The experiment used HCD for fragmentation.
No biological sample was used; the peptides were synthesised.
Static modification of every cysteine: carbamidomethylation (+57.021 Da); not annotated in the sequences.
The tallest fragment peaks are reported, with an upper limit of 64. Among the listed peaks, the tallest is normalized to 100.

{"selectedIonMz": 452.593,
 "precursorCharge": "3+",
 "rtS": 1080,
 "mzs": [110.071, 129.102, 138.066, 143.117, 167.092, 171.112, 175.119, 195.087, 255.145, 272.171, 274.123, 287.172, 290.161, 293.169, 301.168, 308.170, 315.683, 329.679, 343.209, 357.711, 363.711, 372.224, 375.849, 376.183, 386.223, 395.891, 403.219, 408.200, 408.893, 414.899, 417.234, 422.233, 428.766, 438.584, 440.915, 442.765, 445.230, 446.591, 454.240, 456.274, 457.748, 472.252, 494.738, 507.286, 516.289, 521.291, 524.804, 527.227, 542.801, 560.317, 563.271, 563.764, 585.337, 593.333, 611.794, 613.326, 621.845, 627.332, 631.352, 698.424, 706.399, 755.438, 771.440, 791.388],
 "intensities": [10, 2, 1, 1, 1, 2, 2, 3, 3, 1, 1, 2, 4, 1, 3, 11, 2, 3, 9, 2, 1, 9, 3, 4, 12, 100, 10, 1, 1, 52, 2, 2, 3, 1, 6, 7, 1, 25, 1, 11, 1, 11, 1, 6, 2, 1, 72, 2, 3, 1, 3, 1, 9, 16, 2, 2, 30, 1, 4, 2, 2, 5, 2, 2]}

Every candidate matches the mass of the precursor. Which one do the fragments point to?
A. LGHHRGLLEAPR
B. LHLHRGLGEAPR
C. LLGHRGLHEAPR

Answer: A
b and y ions that find a matching peak: 22 for A, 9 for B and 8 for C.

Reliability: 99%
Interpreted peaks: 395.89 y10^3; 524.80 y9^2; 414.90 y11^3; 621.85 y11^2; 446.59 p-H2O^3; 593.33 y10^2; 386.22 b7^2; 472.25 y4; 456.27 y8^2; 308.17 b3; 110.07 imm H; 343.21 y3; 585.34 y5; 442.77 b8^2; 507.29 b9^2; 755.44 y7; 290.16 b3-H2O; 301.17 b5^2; 329.68 b6^2; 542.80 b10^2; 195.09 internal GH; 255.15 y2-NH3; 171.11 b2; 516.29 y9-NH3^2; 175.12 y1; 417.23 a4; 698.42 y6; 613.33 y11-NH3^2; 771.44 b7; 293.17 y5^2; 454.24 y4-H2O; 143.12 a2; 272.17 y2; 167.09 internal GH-CO; 445.23 b4